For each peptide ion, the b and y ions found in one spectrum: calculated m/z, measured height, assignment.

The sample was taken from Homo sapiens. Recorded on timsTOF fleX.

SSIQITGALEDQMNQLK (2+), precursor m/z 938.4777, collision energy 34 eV
- 758.404	100 <b8>
- 876.424	99 <y7>
- 630.346	93 <b6>
- 529.298	87 <b5>
- 1005.467	82 <y8>
- 1616.758	69 <b15>
- 1189.588	65 <y10>
- 502.298	62 <y4>
- 1246.610	58 <y11>
- 871.488	48 <b9>
- 1347.657	46 <y12>
- 1460.741	27 <y13>

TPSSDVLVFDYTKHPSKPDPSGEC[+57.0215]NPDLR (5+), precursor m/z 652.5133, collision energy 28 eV
- 587.267	100 <b6>
- 700.351	85 <b7>
- 774.356	77 <y6>
- 387.682	75 <y6²⁺>
- 500.283	74 <y4>
- 524.230	62 <y9²⁺>
- 834.886	61 <y15²⁺>
- 572.756	60 <y10²⁺>
- 488.199	60 <b5>
- 887.936	56 <b16²⁺>
- 288.203	54 <y2>
- 1099.518	52 <y19²⁺>
- 614.326	50 <y5>
- 1061.515	48 <b10>
- 795.894	45 <b14²⁺>
- 799.420	43 <b8>
- 960.420	43 <y8>
- 403.230	40 <y3>
- 903.399	35 <y7>
- 946.488	31 <b9>
- 1356.585	28 <y12>
- 1047.452	27 <y9>
- 1144.505	20 <y10>
- 1243.098	10 <b23²⁺>

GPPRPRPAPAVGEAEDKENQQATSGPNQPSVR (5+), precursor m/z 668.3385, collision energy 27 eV
- 458.272	100 <y4>
- 557.286	86 <y11²⁺>
- 854.448	81 <y8>
- 742.366	77 <y14²⁺>
- 521.767	69 <y10²⁺>
- 700.374	66 <y6>
- 1042.528	57 <y10>
- 399.217	53 <y7²⁺>
- 548.822	50 <b11²⁺>
- 427.728	49 <y8²⁺>
- 799.408	49 <b16²⁺>
- 586.331	42 <y5>
- 641.854	40 <b13²⁺>
- 741.894	34 <b15²⁺>
- 1113.565	23 <y11>
- 797.426	16 <y7>
- 941.480	16 <y9>

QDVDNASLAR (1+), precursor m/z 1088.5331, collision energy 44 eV
- 845.448	100 <y8>
- 446.272	98 <y4>
- 517.309	89 <y5>
- 631.352	87 <y6>
- 746.379	79 <y7>
- 914.421	57 <b9>

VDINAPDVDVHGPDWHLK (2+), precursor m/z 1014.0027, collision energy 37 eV
- 698.362	100 <y5>
- 442.230	94 <b4>
- 1088.564	90 <y9>
- 1175.569	84 <b11>
- 513.267	80 <b5>
- 583.335	45 <y4>
- 989.495	32 <y8>
- 1444.670	30 <b14>
- 1514.739	13 <y13>

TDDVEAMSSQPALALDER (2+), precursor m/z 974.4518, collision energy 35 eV
- 532.273	100 <y4>
- 716.394	91 <y6>
- 1529.715	91 <b15>
- 419.188	89 <y3>
- 560.220	88 <b5>
- 603.310	88 <y5>
- 304.162	82 <y2>
- 332.109	79 <b3>
- 1012.542	78 <y9>
- 762.297	69 <b7>
- 849.329	58 <b8>
- 431.177	57 <b4>
- 1064.420	57 <b10>
- 884.484	53 <y8>
- 936.362	50 <b9>
- 1232.510	50 <b12>
- 1186.606	47 <y11>
- 631.257	42 <b6>
- 1317.647	27 <y12>
- 1416.631	26 <b14>
- 1388.684	24 <y13>
- 1099.574	21 <y10>

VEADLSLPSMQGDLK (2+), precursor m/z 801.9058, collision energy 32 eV
- 875.429	100 <y8>
- 1075.545	84 <y10>
- 528.266	74 <b5>
- 415.182	62 <b4>
- 728.383	62 <b7>
- 1456.699	55 <b14>
- 560.304	42 <y5>
- 1228.588	40 <b12>
- 375.224	38 <y3>
- 615.298	38 <b6>
- 1303.656	38 <y12>
- 229.118	38 <b2>
- 1188.629	35 <y11>
- 988.513	34 <y9>
- 691.344	27 <y6>
- 1171.566	26 <b11>
- 778.376	24 <y7>
- 912.467	24 <b9>
- 432.245	23 <y4>
- 1374.693	23 <y13>
- 260.197	16 <y2>
- 1343.615	5 <b13>

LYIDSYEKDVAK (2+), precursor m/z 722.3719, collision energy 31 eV
- 939.478	100 <y8>
- 560.340	84 <y5>
- 277.155	72 <b2>
- 689.383	55 <y6>
- 505.266	54 <b4>
- 390.239	50 <b3>
- 852.446	50 <y7>
- 1167.589	44 <y10>
- 1330.652	44 <y11>
- 1226.594	43 <b10>
- 1054.505	31 <y9>
- 1297.631	29 <b11>
- 1127.526	23 <b9>

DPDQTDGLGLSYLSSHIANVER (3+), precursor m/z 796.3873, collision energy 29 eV
- 966.495	100 <y18²⁺>
- 688.352	81 <y12²⁺>
- 842.353	81 <b8>
- 858.457	80 <y16²⁺>
- 773.405	75 <y14²⁺>
- 557.220	73 <b5>
- 456.173	67 <b4>
- 701.394	64 <y6>
- 915.971	58 <y17²⁺>
- 729.269	57 <b7>
- 1030.524	57 <y19²⁺>
- 744.894	54 <y13²⁺>
- 328.114	52 <b3>
- 644.836	51 <y11²⁺>
- 1012.517	48 <y9>
- 1088.037	46 <y20²⁺>
- 563.304	45 <y10²⁺>
- 588.310	42 <y5>
- 1125.601	42 <y10>
- 838.453	35 <y7>
- 925.485	26 <y8>
- 672.247	22 <b6>
- 1099.490	19 <b11>

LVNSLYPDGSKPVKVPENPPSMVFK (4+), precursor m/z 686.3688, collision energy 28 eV
- 921.003	100 <y17²⁺>
- 685.869	96 <b13²⁺>
- 784.929	76 <y14²⁺>
- 686.868	67 <y12²⁺>
- 327.203	65 <b3>
- 1027.043	57 <y19²⁺>
- 1048.513	48 <y9>
- 690.382	39 <b6>
- 1145.566	23 <y10>

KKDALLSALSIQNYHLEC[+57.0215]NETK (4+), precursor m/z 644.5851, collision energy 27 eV
- 874.917	100 <y14²⁺>
- 818.375	87 <y13²⁺>
- 335.218	54 <b6²⁺>
- 953.952	50 <y16²⁺>
- 597.266	48 <y9²⁺>
- 378.734	43 <b7²⁺>
- 774.859	38 <y12²⁺>
- 827.499	33 <b8>
- 556.345	33 <b5>
- 443.261	33 <b4>
- 893.403	31 <y7>
- 910.436	31 <y15²⁺>
- 491.246	25 <y4>
- 940.583	22 <b9>
- 654.288	21 <y10²⁺>
- 1027.615	21 <b10>
- 1010.494	19 <y17²⁺>
- 718.317	18 <y11²⁺>
- 669.429	15 <b6>
- 756.461	15 <b7>
- 470.795	13 <b9²⁺>
- 1435.627	4 <y11>
- 414.253	4 <b8²⁺>
- 651.277	4 <y5>
- 780.319	4 <y6>
- 1030.462	4 <y8>

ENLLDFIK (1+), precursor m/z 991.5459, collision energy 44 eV
- 732.356	100 <b6>
- 748.460	84 <y6>
- 845.440	70 <b7>
- 407.265	66 <y3>
- 635.376	25 <y5>

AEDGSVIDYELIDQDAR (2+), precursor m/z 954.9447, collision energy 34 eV
- 604.269	100 <y5>
- 559.236	71 <b6>
- 717.353	41 <y6>
- 959.479	38 <y8>
- 672.320	37 <b7>
- 787.347	26 <b8>
- 489.242	25 <y4>
- 361.183	24 <y3>
- 950.410	21 <b9>
- 246.156	21 <y2>
- 1305.621	19 <b12>
- 1350.654	19 <y11>
- 1192.537	16 <b11>
- 460.167	16 <b5>
- 1122.543	16 <y9>
- 1420.648	15 <b13>
- 830.437	13 <y7>
- 1237.570	13 <y10>
- 1079.453	13 <b10>
- 1449.722	12 <y12>
- 373.135	10 <b4>
- 1548.706	6 <b14>